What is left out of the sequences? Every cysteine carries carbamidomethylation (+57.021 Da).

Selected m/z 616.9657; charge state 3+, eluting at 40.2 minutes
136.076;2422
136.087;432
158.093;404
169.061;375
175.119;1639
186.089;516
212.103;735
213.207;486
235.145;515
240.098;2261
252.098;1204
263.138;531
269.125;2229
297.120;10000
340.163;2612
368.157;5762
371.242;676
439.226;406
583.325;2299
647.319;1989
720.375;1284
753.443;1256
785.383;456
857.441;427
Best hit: [Gln->pyro-Glu]-QGAGAVYLNAHHPDIM[Oxidation]R
Estimated confidence: 0.90
Modifications: cyclisation to pyroglutamate on the N-terminus and oxidation on M16 | Error: +0.8 ppm | Matched intensity: 84% | Bond coverage: 6 of 16 | Residues whose order the peaks leave open: Q1-G2, V6-H12, P13-M16
Assigned peaks: 136.076 [immonium Y], 158.093 [y1-NH3], 169.061 [b2], 175.119 [y1], 186.089 [internal NA], 212.103 [a3], 235.145 [internal VY-CO], 240.098 [b3], 263.138 [internal VY], 269.125 [a4], 297.120 [b4], 340.163 [a5], 368.157 [b5], 371.242 [y3-CH4SO], 647.319 [y5], 720.375 [y6-CH4SO], 857.441 [y7-CH4SO]

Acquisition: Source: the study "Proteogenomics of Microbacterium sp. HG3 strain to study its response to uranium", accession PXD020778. The sample derives from Microbacterium sp. The digest was prepared with trypsin. Instrument for these spectra: Q Exactive HF.